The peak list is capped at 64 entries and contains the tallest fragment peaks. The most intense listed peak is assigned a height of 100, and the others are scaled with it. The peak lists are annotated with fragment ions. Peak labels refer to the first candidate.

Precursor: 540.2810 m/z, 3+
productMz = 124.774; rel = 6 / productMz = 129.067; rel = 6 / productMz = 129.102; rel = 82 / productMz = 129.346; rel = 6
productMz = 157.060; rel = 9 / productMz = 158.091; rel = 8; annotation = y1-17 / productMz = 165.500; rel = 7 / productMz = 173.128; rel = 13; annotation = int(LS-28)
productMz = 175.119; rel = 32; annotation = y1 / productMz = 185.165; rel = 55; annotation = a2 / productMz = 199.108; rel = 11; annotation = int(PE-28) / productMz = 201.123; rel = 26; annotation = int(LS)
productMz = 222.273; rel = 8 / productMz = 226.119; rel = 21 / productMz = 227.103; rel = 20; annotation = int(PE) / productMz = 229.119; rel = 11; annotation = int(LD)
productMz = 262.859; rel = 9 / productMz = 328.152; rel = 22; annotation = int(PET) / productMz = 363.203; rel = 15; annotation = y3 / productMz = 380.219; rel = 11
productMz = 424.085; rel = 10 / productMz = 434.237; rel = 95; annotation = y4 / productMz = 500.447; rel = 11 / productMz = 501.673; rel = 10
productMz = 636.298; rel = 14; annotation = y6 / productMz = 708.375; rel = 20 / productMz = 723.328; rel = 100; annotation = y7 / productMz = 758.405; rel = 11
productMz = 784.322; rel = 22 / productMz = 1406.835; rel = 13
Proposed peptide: VLDKPETLSSDASTR
Posterior probability: 90%
Precursor error: +0.1 ppm; Intensity explained: 62%; Bond coverage: 5 of 14; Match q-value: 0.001; Protein match: Very long-chain specific acyl-CoA dehydrogenase, mitochondrial (Acadvl, P50544); Position in protein: 49-63; Precursor neutral mass: 1617.821 Da; Residues the ladder does not order: V1-L8, S10-D11, S13-T14

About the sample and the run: This sample is of Mus musculus origin. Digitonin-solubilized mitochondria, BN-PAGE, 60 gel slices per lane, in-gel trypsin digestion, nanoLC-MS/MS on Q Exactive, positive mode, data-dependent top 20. Conditions of this sample: material: heart mitochondria; extract: digitonin, BN-PAGE gel slices. Proteolytic enzyme: trypsin. The instrument used was Q Exactive. Processing: isotope clusters collapsed and converted to charge 1; other peaks left as measured.